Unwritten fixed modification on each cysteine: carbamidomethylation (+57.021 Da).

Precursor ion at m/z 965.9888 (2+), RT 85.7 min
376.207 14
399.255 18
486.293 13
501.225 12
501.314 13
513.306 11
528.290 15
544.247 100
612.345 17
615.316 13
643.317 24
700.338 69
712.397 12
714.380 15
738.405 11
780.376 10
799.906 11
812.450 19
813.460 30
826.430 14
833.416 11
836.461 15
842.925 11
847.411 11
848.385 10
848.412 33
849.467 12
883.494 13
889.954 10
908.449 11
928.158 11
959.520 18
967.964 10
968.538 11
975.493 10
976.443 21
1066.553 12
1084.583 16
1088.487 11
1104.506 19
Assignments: y4 at 544.25 | y6 at 700.34 | y5 at 643.32 | y8 at 976.44 | y9 at 1104.51 | b4 at 399.26 | b6 at 714.38 | b9-18 at 1066.55 | y7 at 847.41
Top hit: LALTEWLQEFGVPHQY
Estimated confidence: 99%
PTMs: none | Monoisotopic mass: 1929.9625 Da | Error: +0.3 ppm | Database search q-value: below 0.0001 | Protein match: Protein O-GlcNAcase (OGA, O60502) | Protein positions: 382-397 | Taxon: Homo sapiens | Termini: one end was not made by the enzyme | Order taken from the database: L1-T4, E5-W6, P13-Y16

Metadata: This sample is of Homo sapiens origin. Experimental condition: material: esophagogastric junction tissue. Proteolytic enzyme: trypsin. Analysis was carried out on autoflex.